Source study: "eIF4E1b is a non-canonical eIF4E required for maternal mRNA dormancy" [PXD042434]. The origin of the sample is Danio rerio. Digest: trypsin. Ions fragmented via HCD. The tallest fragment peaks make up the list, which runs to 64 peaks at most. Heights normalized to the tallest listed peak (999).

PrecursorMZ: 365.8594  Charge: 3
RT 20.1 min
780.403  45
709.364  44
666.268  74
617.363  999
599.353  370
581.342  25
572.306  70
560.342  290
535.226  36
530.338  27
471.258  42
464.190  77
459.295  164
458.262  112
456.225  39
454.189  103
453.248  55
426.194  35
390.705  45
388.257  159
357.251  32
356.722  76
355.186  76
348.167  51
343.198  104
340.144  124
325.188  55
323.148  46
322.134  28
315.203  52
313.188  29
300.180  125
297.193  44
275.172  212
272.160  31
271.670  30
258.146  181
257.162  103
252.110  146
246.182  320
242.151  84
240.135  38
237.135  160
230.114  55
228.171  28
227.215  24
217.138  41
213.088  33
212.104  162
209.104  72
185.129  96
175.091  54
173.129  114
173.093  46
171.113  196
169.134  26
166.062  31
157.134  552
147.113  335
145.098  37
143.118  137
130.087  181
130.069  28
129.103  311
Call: AIMAHNPDVK
Reliability: almost certain, 99%
Chemical formula: C47H78N14O14S | Mass error: +1.9 ppm | Backbone bonds with an ion: 7 of 9 | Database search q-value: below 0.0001 | Neutral mass: 1094.556 Da | Order not shown by the fragments: A1-I2, P7-D8
Explained peaks:
- 129.103: y1-H2O
- 130.087: y1-NH3
- 147.113: y1
- 157.134: a2
- 185.129: b2
- 228.171: y2-H2O
- 246.182: y2
- 323.148: AHN internal
- 340.144: MAH internal
- 343.198: y3-H2O
- 355.186: y6²⁺
- 390.705: y7²⁺
- 454.189: MAHN internal
- 456.225: y8²⁺
- 458.262: y4
- 464.190: HNPD internal
- 572.306: y5
- 709.364: y6
- 780.403: y7
Likely co-fragmented peptide: LGTALQK, charge 2, m/z 365.73; its peaks: b2 171.113, b3 272.160, y2 275.172, y3 388.257, y4 459.295, y5 560.342, y6 617.363